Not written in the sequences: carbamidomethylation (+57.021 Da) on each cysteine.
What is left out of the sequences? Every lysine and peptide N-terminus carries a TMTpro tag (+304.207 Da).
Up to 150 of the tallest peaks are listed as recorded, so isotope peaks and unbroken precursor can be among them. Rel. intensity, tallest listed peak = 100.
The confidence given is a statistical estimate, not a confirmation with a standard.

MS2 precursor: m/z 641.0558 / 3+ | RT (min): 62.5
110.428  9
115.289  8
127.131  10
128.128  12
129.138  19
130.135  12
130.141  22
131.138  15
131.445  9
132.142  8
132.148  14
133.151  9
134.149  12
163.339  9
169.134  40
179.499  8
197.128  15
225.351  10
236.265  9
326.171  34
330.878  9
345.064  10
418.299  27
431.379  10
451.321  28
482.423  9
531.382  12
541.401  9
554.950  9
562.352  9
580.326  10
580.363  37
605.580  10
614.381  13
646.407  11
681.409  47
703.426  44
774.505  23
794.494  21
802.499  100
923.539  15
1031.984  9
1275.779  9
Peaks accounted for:
| m/z | ion |
|---|---|
| 451.321 | y1 |
| 580.363 | y2 |
| 681.409 | y3 |
| 794.494 | y4 |
| 923.539 | y5 |
| 418.299 | b1 |
| 531.382 | b2 |
| 646.407 | b3 |
| 703.426 | b4 |
| 802.499 | b5 |
| 562.352 | y2-18 |
| 774.505 | a5 |
| 169.134 | int(VP-28) |
| 197.128 | int(VP) |
| 326.171 | int(PVE) |
| 127.131 | reporter |
| 128.128 | reporter |
| 129.138 | reporter |
| 130.135 | reporter |
| 130.141 | reporter |
| 131.138 | reporter |
| 132.142 | reporter |
| 132.148 | reporter |
| 133.151 | reporter |
| 134.149 | reporter |
Match: IIDGVPVEITEK
ID confidence: 99%
Other candidates: none found
Formula: C75[13C]14H151N15[15N]4O26
Precursor mass error: +1.4 ppm
Bond coverage: 10 of 11
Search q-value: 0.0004
Precursor neutral mass: 1920.146 Da

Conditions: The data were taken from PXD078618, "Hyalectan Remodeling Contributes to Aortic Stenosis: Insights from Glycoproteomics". The sample was obtained from Homo sapiens. Guanidine HCl extracts of valve leaflets; reduction, alkylation, trypsin/LysC digestion, C18 cleanup, TMTpro 16plex labelling, HILIC-Z glycopeptide enrichment into 16 fractions; nanoLC C18 on Orbitrap Ascend with HCD-alt-EThcD. Conditions of this sample: material: aortic valve leaflet; extract: guanidine HCl extract, glycopeptide enriched (HILIC-Z); multiplexed groups: control valve, noncalcified and calcified regions of diseased valve, pooled reference. Protein cleavage by trypsin. Fragmentation: HCD; instrument: Orbitrap Ascend.